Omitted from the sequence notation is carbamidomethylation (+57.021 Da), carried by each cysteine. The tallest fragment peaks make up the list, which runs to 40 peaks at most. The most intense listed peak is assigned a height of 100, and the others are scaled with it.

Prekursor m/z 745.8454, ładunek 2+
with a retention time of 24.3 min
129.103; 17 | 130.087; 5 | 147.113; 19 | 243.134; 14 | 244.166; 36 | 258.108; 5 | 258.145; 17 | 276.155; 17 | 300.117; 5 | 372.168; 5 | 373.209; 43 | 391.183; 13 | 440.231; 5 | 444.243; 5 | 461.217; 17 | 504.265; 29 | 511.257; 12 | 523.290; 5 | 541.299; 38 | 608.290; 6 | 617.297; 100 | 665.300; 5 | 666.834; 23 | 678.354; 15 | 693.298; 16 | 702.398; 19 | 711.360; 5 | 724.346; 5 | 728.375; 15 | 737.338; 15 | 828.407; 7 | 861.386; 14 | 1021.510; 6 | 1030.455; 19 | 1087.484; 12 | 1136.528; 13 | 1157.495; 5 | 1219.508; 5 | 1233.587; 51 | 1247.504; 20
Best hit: (carb)-DVPDSQQHPAPEK 99%
Formula: C62H95N19O24 | Calculated monoisotopic mass: 1489.6797 Da | Intensity explained: 63% | Cleavages seen: 10 of 12
Marked peaks: 617.297 y11^2, 1233.587 y11, 373.209 y3, 541.299 y5, 666.834 y12^2, 147.113 y1, 258.145 y2-18, 129.103 y1-18, 276.155 y2, 693.298 internal PDSQQH, 737.338 parent-17^2, 678.354 y6, 1136.528 y10, 511.257 y9^2, 1021.510 y9, 608.290 y11-18^2, 130.087 y1-17, 258.108 b2, 444.243 y4, 300.117 internal PDS, 523.290 y5-18

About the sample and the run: Source organism: Homo sapiens. Sample details: strain: U2OS; treatment: untreated; time: 0 h; extract: His10-SUMO-2 conjugate purification (denaturing). Enzymatic digestion was performed using trypsin. For these spectra the fragmentation method was HCD.